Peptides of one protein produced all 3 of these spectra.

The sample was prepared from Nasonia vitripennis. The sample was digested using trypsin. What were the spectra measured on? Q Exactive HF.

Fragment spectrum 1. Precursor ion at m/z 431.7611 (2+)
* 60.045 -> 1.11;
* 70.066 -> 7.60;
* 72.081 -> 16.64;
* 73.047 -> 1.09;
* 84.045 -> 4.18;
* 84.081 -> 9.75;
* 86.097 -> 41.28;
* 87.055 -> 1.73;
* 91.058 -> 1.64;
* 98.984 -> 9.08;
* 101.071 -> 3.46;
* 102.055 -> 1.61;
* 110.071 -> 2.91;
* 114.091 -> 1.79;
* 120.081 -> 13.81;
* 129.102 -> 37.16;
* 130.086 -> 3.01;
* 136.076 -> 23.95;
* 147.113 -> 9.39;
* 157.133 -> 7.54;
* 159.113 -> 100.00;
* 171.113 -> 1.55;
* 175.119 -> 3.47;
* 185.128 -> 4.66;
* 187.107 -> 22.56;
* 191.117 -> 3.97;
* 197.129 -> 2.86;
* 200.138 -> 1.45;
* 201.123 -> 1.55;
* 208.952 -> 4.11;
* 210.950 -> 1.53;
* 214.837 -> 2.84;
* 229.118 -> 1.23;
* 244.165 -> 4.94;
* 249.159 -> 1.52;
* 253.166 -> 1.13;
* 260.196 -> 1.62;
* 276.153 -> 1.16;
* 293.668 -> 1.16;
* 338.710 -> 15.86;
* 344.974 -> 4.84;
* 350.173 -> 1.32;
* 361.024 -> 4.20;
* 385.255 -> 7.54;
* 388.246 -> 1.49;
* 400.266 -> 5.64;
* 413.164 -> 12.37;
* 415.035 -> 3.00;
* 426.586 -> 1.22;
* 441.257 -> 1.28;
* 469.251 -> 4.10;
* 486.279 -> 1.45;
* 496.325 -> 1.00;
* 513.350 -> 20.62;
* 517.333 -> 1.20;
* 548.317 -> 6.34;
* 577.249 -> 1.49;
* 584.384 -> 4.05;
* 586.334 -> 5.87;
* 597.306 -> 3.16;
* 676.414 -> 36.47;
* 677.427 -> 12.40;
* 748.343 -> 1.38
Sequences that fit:
1) SVYLRPK, very high, 99%
Peak assignments: a1 (60.045); immonium P (70.066); immonium V (72.081); immonium K-NH3 (84.081); immonium L/I (86.097); y1-H2O (129.102); y1-NH3 (130.086); immonium Y (136.076); y1 (147.113); a2 (159.113); b2 (187.107); y2 (244.165); y5++ (338.710); b3 (350.173); y6++ (388.246); y3 (400.266); y4-NH3 (496.325); y4 (513.350); y5 (676.414)
Likely co-fragmented peptide: RGPSAQIAKPIR, 3+, precursor 431.93. Ions: y1 (175.119); y3 (385.255); b5 (469.251); y5 (584.384); b6 (597.306)

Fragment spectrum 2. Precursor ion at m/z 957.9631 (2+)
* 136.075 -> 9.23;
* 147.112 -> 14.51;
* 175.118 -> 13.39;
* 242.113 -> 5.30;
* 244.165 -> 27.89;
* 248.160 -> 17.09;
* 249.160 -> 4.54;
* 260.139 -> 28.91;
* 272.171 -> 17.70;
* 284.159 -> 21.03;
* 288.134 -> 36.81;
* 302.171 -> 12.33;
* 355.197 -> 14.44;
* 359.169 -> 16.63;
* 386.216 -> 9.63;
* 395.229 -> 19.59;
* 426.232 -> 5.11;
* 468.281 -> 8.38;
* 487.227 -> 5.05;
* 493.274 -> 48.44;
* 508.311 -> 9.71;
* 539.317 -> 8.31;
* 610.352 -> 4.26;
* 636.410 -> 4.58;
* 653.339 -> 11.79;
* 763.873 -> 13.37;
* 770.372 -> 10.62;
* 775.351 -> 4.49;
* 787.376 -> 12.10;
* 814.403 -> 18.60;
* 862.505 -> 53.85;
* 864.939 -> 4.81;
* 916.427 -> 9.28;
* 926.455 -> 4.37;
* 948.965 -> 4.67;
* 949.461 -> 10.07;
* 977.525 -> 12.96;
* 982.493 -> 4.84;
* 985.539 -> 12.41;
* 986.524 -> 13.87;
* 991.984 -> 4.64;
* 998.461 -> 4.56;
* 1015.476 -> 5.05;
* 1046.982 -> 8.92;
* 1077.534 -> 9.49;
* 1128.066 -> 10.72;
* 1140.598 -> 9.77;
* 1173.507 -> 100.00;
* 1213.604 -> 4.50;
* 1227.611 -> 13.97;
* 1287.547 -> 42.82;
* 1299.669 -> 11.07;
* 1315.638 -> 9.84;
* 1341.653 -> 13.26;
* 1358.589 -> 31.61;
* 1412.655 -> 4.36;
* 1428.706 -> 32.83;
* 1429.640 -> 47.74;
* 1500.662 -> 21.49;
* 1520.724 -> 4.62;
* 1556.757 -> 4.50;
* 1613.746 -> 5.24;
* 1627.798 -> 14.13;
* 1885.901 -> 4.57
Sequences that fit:
1) TWAQSNSYDPEKLFTK, very high, 99%
Peak assignments: immonium Y (136.075); y1 (147.112); y2 (248.160); a2 (260.139); b2 (288.134); internal-PEK (355.197); b3 (359.169); y3 (395.229); internal-PEKL (468.281); b4 (487.227); y4 (508.311); y5 (636.410); y13-NH3++ (770.372); b7 (775.351); y14++ (814.403); y7 (862.505); precursor-H2O++ (948.965); precursor-NH3++ (949.461); y8 (977.525); y9 (1140.598); y10 (1227.611); y11 (1341.653); y12 (1428.706); b13 (1520.724); y13 (1556.757); y14 (1627.798)

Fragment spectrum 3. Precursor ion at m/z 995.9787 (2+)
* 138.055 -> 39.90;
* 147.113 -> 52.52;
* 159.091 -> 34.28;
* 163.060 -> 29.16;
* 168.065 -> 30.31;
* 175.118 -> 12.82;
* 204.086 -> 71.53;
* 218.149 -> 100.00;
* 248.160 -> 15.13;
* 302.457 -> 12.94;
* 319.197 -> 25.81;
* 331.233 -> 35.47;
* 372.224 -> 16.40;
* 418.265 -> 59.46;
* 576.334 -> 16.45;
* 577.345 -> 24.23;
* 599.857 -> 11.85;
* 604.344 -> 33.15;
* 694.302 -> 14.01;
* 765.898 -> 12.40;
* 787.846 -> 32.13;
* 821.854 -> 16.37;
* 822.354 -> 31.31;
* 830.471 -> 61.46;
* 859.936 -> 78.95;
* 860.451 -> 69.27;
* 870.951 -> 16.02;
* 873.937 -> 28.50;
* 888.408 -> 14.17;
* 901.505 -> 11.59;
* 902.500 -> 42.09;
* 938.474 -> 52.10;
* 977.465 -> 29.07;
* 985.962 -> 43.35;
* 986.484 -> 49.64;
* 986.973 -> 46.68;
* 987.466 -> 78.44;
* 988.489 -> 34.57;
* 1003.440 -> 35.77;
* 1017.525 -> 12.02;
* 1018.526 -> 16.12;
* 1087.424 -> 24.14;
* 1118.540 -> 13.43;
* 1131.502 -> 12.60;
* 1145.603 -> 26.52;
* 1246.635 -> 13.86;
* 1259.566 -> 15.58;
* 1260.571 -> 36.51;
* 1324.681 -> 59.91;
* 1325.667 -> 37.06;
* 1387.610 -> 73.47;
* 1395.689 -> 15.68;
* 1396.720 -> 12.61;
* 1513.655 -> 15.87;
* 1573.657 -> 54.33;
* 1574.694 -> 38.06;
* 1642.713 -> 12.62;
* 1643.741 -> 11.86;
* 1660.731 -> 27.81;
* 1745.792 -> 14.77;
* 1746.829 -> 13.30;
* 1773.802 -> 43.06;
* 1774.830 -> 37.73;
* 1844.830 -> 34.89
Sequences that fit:
1) DESETGLRDQQQWSIAK, very high, 99%
Peak assignments: y1 (147.113); immonium W (159.091); y2 (218.149); y3 (331.233); y4 (418.265); y5 (604.344); b12++ (694.302); y13++ (765.898); b14-H2O++ (821.854); b14-NH3++ (822.354); y7 (860.451); y15++ (873.937); b8 (888.408); y16++ (938.474); precursor-H2O++ (986.973); precursor-NH3++ (987.466); b9 (1003.440); b10 (1131.502); b11 (1259.566); b12 (1387.610); b13 (1573.657); b14-H2O (1642.713); b14 (1660.731); b15 (1773.802); b16 (1844.830)

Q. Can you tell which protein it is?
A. SUMO-activating enzyme subunit (A0A7M7PYL7).

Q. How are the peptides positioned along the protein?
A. TWAQSNSYDPEKLFTK (244-259), DESETGLRDQQQWSIAK (299-315), SVYLRPK (416-422).

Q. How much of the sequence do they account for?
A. 6% (40 of 675 residues).